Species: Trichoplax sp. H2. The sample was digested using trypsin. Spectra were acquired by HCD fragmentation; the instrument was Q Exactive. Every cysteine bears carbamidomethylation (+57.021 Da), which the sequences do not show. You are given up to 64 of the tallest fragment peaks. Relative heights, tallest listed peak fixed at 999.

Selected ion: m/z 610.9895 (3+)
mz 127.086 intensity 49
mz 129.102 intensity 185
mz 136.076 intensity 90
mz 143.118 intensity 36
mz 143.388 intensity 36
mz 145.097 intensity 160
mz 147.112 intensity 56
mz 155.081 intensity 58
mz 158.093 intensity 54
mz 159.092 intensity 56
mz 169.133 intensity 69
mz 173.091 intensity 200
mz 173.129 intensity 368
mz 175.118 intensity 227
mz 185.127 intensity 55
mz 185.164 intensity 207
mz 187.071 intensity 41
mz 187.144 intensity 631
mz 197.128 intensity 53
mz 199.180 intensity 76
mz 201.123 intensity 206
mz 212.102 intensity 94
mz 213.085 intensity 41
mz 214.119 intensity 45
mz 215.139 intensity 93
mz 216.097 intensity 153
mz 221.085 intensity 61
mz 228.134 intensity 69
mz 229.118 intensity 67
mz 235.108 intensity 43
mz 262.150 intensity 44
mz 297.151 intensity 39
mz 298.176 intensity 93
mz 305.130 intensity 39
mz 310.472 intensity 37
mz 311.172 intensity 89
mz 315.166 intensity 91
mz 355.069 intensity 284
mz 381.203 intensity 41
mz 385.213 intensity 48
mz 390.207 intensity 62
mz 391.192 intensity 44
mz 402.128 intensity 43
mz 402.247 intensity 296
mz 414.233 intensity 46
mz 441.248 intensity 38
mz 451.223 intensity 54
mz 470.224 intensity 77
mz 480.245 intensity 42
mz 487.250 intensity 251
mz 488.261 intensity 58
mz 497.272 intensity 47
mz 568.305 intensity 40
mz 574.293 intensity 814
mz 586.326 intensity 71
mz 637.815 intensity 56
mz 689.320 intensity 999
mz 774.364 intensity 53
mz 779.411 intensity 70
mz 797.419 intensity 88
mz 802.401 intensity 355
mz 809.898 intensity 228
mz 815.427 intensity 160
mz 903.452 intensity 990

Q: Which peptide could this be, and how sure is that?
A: ATTNVVQTITIDGDNIR
How sure: 99%
Not ruled out: none close

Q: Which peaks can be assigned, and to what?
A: 175.118 [y1 +R], 402.247 [y3 +NI], 574.293 [y5 +GD], 689.320 [y6 +D], 802.401 [y7 +I], 903.452 [y8 +T], 779.411 [y14++], 173.091 [b2 +AT], 487.250 [b5 +TNV], 815.427 [b8 +VQT], 158.093 [y1-NH3], 155.081 [b2-H2O], 470.224 [b5-NH3], 568.305 [b6-H2O], 797.419 [b8-H2O], 145.097 [a2], 187.144 [int TI-CO], 197.128 [int TI-H2O], 201.123 [int ID-CO], 214.119 [int NV], 215.139 [int TI], 216.097 [int TN], 228.134 [int VQ], 229.118 [int ID], 315.166 [int TNV], 402.128 [int DGDN], 414.233 [int TNVV]